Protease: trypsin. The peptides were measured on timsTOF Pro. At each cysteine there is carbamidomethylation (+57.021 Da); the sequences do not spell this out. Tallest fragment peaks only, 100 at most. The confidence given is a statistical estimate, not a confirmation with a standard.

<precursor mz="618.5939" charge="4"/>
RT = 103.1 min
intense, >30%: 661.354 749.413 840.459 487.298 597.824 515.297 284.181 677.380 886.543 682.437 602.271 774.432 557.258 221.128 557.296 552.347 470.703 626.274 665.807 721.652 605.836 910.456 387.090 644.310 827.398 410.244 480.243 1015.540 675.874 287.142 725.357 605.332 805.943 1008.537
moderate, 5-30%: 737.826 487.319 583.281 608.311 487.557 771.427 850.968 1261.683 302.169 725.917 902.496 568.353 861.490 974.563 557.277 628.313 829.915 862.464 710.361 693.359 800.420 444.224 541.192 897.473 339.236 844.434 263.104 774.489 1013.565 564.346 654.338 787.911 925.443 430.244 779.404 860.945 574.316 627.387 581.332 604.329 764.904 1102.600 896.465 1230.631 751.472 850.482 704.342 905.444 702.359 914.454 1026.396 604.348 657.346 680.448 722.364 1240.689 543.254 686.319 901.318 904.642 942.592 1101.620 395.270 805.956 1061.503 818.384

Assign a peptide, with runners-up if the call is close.
1) KPLVELAFDSHIFLSLSQALDK	near certain

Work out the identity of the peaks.
b5++ (284.181), b3+ (339.236), y5-NH3+ (557.296), y5+ (574.316), b16+++ (604.348), y6+ (661.354), b12++ (675.874), y12-H2O++ (677.380), b13++ (749.413), b7+ (751.472), y7+ (774.432), b14++ (805.956), b15-H2O++ (840.459), y8-NH3+ (844.434), y15++ (860.945), y16++ (896.465), y9+ (974.563), y18-H2O++ (1008.537), b9+ (1013.565)

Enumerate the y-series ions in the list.
y5, y6, y7, y9, y15 and y16.

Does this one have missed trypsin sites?
It has none.